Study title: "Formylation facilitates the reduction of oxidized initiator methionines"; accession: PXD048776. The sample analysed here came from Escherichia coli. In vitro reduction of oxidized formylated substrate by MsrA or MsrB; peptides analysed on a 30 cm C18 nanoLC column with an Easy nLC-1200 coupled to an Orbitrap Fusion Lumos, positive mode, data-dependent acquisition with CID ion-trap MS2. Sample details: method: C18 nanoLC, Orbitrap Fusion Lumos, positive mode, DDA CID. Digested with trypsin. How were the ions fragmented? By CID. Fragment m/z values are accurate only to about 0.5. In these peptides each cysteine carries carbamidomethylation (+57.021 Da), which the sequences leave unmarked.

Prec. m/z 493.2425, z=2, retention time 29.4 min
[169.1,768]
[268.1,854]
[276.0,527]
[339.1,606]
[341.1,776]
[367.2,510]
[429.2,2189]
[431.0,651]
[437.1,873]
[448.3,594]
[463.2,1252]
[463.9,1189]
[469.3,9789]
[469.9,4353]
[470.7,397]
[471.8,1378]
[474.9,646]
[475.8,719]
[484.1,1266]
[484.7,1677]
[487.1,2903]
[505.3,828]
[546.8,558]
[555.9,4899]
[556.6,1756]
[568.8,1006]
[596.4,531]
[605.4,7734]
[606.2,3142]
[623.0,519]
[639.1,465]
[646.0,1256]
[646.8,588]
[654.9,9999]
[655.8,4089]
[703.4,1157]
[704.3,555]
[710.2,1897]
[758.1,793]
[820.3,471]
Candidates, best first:
#1 INELAHAAM[Oxidation] [long shot, 30%]
Observed mass: 984.470 Da
Ions assigned: 437.1 (y8^2); 820.3 (b8); 339.1 (b3-18); 484.1 (precursor-18^2)